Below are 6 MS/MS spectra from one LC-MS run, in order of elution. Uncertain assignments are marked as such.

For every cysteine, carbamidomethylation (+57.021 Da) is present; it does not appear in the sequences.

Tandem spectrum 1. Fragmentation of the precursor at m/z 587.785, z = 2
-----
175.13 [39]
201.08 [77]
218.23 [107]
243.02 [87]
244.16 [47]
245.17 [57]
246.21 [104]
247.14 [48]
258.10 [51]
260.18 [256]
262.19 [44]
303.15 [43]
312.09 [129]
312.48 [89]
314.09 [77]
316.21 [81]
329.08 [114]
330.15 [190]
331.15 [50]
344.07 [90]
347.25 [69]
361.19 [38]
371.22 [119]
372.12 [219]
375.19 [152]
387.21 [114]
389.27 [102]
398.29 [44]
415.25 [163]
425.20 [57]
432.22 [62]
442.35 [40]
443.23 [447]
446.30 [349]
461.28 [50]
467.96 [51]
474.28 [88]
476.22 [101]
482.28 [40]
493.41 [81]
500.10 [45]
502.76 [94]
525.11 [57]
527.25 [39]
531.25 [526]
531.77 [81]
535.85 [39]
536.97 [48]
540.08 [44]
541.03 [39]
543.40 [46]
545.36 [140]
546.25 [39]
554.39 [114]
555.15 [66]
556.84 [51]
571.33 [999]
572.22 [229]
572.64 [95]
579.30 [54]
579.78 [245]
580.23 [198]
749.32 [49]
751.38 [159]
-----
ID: unassigned

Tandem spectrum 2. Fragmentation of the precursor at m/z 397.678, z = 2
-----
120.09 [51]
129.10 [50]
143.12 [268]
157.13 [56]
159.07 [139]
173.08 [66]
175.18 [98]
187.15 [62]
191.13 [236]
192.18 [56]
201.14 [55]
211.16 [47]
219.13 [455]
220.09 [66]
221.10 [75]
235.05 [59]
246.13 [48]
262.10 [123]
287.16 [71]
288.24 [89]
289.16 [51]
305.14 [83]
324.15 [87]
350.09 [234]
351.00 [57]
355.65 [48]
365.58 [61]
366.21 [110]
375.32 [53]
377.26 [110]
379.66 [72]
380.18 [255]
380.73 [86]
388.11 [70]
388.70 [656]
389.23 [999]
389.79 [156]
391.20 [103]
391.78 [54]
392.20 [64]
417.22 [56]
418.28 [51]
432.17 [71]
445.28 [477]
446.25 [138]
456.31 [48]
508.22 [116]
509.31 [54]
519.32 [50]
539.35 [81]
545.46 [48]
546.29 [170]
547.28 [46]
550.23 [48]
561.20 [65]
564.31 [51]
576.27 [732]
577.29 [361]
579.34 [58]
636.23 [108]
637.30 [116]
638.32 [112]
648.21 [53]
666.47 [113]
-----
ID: no peptide assigned

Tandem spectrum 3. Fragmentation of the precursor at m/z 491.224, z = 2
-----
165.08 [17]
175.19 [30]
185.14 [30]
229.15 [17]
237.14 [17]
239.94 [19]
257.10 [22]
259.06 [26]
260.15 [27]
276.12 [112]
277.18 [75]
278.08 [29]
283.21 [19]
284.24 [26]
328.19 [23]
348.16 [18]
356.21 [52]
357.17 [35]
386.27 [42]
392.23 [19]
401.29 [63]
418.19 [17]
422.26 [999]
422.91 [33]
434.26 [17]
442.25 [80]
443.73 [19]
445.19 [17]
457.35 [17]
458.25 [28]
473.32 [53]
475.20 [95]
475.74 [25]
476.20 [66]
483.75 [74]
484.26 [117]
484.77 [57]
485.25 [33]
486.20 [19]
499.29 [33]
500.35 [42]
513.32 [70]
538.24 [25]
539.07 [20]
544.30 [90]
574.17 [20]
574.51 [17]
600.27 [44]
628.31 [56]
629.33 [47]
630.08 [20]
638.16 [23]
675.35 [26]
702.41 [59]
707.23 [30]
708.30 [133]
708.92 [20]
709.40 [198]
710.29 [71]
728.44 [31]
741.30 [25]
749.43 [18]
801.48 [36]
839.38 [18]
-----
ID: unidentified

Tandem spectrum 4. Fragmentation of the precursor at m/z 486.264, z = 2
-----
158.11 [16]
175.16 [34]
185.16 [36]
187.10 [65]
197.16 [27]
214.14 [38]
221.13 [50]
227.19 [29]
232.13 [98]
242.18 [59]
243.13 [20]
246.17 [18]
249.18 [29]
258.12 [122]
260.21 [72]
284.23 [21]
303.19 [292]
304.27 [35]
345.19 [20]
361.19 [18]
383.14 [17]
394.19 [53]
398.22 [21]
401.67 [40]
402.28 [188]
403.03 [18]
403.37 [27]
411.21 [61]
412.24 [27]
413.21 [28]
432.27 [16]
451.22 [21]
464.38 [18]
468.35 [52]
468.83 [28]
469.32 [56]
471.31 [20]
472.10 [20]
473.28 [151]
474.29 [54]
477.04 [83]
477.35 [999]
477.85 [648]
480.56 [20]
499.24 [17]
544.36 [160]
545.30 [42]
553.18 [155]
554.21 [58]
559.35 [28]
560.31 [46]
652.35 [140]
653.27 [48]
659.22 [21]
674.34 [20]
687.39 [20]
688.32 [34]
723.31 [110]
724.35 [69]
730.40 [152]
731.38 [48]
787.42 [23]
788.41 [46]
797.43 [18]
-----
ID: QLGEAAVAGR
ID confidence: 95%
Modifications: none
Formula: C40H70N14O14
Calculated mass: 970.5196 Da
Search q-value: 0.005
Protein's organism: Prymnesium parvum
Peak assignments:
- y(1) +R, 175.16
- y(2) +G, 232.13
- y(3) +A, 303.19
- y(4) +V, 402.28
- y(5) +A, 473.28
- y(6) +A, 544.36
- y(8) +GE, 730.40
- b(2) +QL, 242.18
- b(5) +GEA, 499.24
- b(9), 797.43
- b(4)-NH3, 411.21
- b(6)-NH3, 553.18
- b(7)-NH3, 652.35
- b(8)-NH3, 723.31
- p-H2O(2+), 477.35
- y(5) iso1, 474.29
- y(6) iso1, 545.30
- b(6)-NH3 iso1, 554.21
- b(7)-NH3 iso1, 653.27
- y(8) iso1, 731.38

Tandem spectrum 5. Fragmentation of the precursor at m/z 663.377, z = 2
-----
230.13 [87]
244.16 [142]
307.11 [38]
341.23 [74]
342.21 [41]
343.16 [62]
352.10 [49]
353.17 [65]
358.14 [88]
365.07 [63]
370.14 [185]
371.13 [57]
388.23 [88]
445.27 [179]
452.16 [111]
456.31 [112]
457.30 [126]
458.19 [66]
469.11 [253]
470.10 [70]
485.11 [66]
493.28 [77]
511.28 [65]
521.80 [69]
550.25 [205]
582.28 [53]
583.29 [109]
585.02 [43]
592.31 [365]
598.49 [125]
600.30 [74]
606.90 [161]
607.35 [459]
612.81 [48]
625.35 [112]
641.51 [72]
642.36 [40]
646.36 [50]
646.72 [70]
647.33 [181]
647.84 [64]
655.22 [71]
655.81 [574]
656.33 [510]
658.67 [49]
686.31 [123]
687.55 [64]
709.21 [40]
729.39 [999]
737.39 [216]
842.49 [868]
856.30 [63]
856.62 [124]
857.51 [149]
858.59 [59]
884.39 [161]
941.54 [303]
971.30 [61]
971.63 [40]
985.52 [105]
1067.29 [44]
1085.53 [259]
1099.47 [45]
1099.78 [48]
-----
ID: none found

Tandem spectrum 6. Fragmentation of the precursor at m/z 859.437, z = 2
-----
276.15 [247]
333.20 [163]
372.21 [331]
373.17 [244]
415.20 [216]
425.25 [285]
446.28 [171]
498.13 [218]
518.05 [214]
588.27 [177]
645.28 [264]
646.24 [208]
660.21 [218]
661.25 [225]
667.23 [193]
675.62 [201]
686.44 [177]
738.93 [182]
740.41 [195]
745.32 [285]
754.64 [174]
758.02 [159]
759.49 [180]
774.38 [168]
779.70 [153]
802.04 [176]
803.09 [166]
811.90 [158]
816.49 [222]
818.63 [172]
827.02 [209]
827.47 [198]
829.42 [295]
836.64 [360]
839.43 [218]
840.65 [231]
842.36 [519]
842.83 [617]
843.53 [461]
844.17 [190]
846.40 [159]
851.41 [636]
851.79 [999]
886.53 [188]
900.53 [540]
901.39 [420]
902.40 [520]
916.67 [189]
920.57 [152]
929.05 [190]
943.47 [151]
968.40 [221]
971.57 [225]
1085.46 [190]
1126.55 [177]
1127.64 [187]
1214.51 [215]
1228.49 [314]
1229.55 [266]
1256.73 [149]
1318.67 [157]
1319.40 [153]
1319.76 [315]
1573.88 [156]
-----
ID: unidentified

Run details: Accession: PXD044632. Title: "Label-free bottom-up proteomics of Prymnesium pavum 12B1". In terms of species, the sample is from Prymnesium parvum. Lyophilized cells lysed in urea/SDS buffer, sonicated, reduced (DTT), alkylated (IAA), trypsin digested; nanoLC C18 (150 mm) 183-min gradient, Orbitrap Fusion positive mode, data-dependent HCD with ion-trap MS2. Sample details: strain: 12B1; material: lyophilized cell pellet; extract: tryptic peptides (urea/SDS lysate). Protease: trypsin. The fragmentation method was CID, and the measurements were made on Orbitrap Fusion. Low-resolution MS/MS; allow 0.5 m/z on fragment masses.